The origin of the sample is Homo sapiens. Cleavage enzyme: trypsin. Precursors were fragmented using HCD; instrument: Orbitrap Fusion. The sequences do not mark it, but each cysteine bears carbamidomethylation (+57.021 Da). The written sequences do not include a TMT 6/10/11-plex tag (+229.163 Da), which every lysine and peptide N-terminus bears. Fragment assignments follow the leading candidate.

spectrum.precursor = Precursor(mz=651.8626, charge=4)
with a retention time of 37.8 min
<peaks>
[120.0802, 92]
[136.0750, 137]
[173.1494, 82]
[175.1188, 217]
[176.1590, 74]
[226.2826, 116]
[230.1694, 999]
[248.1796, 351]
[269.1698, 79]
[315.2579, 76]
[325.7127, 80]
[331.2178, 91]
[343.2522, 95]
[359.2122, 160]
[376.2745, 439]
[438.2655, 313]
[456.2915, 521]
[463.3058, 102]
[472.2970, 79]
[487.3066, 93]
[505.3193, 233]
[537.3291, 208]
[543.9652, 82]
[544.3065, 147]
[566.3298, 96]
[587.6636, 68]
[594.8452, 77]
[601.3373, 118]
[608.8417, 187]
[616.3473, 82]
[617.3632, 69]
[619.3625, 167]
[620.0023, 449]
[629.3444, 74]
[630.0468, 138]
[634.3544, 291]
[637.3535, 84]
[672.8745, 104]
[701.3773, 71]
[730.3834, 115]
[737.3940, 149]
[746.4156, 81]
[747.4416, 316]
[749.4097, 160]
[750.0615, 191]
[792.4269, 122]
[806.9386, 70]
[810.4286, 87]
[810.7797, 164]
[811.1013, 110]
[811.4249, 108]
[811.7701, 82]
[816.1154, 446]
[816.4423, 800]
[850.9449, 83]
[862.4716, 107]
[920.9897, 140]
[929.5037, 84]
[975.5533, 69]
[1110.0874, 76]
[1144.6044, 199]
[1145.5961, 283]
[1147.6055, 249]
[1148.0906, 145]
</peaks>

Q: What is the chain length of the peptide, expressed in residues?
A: It has 15 residues.

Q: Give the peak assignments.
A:
intact tag: 230.1694
b11+++: 620.0023
y1+: 376.2745
y4+: 747.4416
y3+: 634.3544
y2+: 505.3193
b6++: 608.8417
y14+++: 749.4097
b1+: 359.2122
b8++: 737.3940
b11-NH3++: 920.9897
b3+: 601.3373
b4+: 730.3834
y5+: 862.4716
b7++: 672.8745
y7++: 566.3298
y2-H2O+: 487.3066
a1+: 331.2178
b11++: 929.5037
b9+++: 543.9652
y3-H2O+: 616.3473
b2+: 472.2970
b9-NH3++: 806.9386
y6+: 975.5533

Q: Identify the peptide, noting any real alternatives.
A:
- ELEEKEQERLDIEEK (high)

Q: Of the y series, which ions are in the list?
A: y1, y2, y3, y4, y5, y6, y7 and y14.